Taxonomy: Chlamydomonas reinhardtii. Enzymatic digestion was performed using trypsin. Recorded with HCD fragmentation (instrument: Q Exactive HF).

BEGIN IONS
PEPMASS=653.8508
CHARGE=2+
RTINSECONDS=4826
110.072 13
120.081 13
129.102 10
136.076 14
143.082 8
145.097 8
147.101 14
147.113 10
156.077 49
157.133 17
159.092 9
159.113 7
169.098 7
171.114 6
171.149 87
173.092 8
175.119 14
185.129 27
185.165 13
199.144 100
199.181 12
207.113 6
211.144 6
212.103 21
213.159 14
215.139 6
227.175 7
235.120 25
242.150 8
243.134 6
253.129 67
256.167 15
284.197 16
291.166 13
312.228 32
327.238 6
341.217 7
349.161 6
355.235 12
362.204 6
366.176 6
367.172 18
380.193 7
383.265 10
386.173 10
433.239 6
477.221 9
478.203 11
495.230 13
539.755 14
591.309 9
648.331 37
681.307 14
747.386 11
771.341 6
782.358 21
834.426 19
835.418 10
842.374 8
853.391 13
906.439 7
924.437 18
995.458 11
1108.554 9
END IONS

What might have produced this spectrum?
VVLAAATWQNPH [almost certain, 99%]

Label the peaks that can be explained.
{"156.077": "y_1", "253.129": "y_2", "367.172": "y_3", "495.230": "y_4", "681.307": "y_5", "782.358": "y_6", "853.391": "y_7", "924.437": "y_8", "1108.554": "y_10", "199.144": "b_2", "312.228": "b_3", "383.265": "b_4", "235.120": "y_2-H2O", "349.161": "y_3-H2O", "477.221": "y_4-H2O", "478.203": "y_4-NH3", "171.149": "a_2", "143.082": "int. AA", "145.097": "int. AT-CO", "157.133": "int. LA-CO", "173.092": "int. AT", "185.129": "int. LA", "185.165": "int. VL-CO", "212.103": "int. NP", "213.159": "int. VL", "256.167": "int. LAA", "284.197": "int. VLA", "355.235": "int. VLAA", "110.072": "immonium H", "159.092": "immonium W"}

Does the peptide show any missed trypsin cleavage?
None were missed.

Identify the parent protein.
Elongation factor 3 (CHLRE_04g222700v5, A8ISZ1), residues 918 to 929.